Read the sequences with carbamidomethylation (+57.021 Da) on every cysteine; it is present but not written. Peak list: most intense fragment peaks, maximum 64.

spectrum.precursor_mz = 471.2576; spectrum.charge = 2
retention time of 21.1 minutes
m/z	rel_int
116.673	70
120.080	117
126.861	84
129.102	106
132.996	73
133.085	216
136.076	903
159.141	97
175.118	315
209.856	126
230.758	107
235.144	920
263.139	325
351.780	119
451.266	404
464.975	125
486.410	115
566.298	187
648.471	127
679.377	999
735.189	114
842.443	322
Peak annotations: {"175.12": "y1+", "451.27": "y3+", "566.30": "y4+", "679.38": "y5+", "842.44": "y6+", "263.14": "b2+", "235.14": "a2+", "136.08": "imm Y"}
Possible identities:
* VYLDYIR 98%
PTMs: none | Chemical formula: C45H68N10O12 | Monoisotopic mass: 940.5018 Da | Error: -1.2 ppm | Intensity explained: 73% | Neutral mass: 940.501 Da | Order taken from the database: Y5-I6

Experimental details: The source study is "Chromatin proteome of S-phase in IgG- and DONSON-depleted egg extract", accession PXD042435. Organism(s): Xenopus laevis. Sample details: material: egg extract replicating chromatin; fraction: band 06. Digestion protease: trypsin. Recorded on Orbitrap Fusion Lumos.